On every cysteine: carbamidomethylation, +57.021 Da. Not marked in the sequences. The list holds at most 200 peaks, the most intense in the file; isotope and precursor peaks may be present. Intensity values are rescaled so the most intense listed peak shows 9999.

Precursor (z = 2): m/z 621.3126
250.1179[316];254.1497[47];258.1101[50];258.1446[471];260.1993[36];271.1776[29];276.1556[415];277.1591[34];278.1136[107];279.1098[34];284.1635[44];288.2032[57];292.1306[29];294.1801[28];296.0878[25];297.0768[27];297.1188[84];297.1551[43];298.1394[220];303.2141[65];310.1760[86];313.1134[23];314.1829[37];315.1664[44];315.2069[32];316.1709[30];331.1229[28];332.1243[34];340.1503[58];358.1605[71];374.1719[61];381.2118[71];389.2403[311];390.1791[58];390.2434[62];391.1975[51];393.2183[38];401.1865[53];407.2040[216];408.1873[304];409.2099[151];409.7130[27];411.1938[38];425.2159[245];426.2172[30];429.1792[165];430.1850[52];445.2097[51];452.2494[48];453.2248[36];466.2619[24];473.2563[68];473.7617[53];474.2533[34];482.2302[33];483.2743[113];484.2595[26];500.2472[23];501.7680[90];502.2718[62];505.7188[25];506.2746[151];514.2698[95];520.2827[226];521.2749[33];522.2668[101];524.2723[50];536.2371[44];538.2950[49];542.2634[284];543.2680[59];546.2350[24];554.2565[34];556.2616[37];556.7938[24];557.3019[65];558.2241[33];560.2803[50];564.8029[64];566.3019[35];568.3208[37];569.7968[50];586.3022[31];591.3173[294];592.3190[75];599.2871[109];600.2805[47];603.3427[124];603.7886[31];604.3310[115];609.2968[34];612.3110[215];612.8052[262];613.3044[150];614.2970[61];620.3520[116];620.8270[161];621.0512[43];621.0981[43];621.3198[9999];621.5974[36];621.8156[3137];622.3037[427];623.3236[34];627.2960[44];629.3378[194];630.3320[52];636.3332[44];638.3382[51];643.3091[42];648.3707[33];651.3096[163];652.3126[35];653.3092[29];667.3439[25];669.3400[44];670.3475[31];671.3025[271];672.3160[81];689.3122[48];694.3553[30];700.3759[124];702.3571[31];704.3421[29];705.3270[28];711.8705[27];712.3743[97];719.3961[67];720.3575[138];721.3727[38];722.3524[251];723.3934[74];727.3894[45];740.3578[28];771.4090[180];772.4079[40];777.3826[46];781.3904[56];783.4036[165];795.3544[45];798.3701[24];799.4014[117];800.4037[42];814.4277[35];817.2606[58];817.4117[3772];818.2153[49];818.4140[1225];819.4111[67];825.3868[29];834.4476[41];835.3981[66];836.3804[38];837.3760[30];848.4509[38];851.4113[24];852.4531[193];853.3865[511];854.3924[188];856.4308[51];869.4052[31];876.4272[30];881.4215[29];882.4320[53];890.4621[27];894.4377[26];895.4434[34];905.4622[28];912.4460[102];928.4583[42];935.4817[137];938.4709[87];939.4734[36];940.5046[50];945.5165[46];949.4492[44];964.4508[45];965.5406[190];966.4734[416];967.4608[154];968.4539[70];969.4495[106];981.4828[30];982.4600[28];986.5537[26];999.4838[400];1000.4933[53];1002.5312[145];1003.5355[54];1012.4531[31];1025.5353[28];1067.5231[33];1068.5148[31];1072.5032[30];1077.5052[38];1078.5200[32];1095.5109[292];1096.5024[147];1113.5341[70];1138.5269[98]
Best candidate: [Gln->pyro-Glu]-QQGKPEAMLEK (confidence 0.99)
Molecular formula: C53H88N14O18S | Error: -1.2 ppm | Explained intensity: 37% | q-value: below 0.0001 | From protein: Elongation factor Ts (tsf, Q1D1I0) | Protein positions: 132-142 | Measured neutral mass: 1240.611 Da | Order not shown by the fragments: Q1-Q2
Annotation: 276.1556 -> y2 | 389.2403 -> y3 | 520.2827 -> y4 | 591.3173 -> y5 | 720.3575 -> y6 | 817.4117 -> y7 | 409.2099 -> y7++ | 945.5165 -> y8 | 473.2563 -> y8++ | 1002.5312 -> y9 | 501.7680 -> y9++ | 297.1188 -> b3 | 425.2159 -> b4 | 522.2668 -> b5 | 651.3096 -> b6 | 722.3524 -> b7 | 853.3865 -> b8 | 966.4734 -> b9 | 1095.5109 -> b10 | 258.1446 -> y2-H2O | 502.2718 -> y4-H2O | 702.3571 -> y6-H2O | 799.4014 -> y7-H2O | 556.7938 -> y10-H2O++ | 279.1098 -> b3-H2O | 407.2040 -> b4-H2O | 408.1873 -> b4-NH3 | 704.3421 -> b7-H2O | 705.3270 -> b7-NH3 | 949.4492 -> b9-NH3 | 1077.5052 -> b10-H2O | 694.3553 -> a7 | 825.3868 -> a8 | 938.4709 -> a9 | 1067.5231 -> a10 | 612.3110 -> prec-H2O++ | 612.8052 -> prec-NH3++ | 298.1394 -> internal PEA | 314.1829 -> internal QGK | 316.1709 -> internal AML | 374.1719 -> internal MLE | 429.1792 -> internal PEAM | 445.2097 -> internal EAML | 542.2634 -> internal PEAML | 671.3025 -> internal PEAMLE | 277.1591 -> y2 13C | 390.2434 -> y3 13C | 409.7130 -> y7++ 13C | 426.2172 -> b4 13C | 430.1850 -> internal PEAM 13C | 473.7617 -> y8++ 13C | 543.2680 -> internal PEAML 13C | 592.3190 -> y5 13C | 613.3044 -> prec-NH3++ 13C | 652.3126 -> b6 13C | 800.4037 -> y7-H2O 13C | 818.4140 -> y7 13C | 819.4111 -> y7 13C2 | 854.3924 -> b8 13C | 939.4734 -> a9 13C | 1003.5355 -> y9 13C

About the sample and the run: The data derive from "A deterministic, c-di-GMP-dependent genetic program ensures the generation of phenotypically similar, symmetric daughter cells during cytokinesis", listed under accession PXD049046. The sample was sourced from Myxococcus xanthus. Sample details: material: cells; treatment: biotin 100 µM and cephalexin 35 µg/ml; time: 4 h; medium: 1% CTT liquid medium; extract: streptavidin enrichment of biotinylated proteins, on-bead tryptic digest. Protease: trypsin. The fragmentation method was HCD, and the measurements were made on Orbitrap Exploris 480.